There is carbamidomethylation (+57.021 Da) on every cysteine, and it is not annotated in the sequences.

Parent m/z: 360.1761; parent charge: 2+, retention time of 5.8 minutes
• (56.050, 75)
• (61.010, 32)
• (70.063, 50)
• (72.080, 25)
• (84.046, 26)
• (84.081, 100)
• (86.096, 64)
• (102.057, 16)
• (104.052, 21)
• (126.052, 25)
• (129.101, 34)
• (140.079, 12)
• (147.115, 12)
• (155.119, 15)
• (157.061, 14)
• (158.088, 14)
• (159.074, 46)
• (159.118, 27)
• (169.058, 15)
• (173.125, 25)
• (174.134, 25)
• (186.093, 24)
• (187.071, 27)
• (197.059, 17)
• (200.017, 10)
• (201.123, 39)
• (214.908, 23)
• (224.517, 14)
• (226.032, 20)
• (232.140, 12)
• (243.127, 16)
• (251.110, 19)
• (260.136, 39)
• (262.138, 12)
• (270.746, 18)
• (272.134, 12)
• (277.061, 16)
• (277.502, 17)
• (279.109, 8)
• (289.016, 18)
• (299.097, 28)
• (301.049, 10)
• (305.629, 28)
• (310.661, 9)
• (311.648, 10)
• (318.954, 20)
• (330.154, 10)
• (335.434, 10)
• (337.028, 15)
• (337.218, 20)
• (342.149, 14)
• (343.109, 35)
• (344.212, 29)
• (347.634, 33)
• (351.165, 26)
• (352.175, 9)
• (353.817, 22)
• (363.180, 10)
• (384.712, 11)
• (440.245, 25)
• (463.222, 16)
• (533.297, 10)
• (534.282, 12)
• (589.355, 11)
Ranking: no reliable match

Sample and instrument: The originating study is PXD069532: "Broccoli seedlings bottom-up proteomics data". organism=Brassica oleracea var. italica. Sample details: material: seedlings. Peptides were produced with trypsin as the protease. Measured on 6550 iFunnel Q-TOF LC/MS (HCD).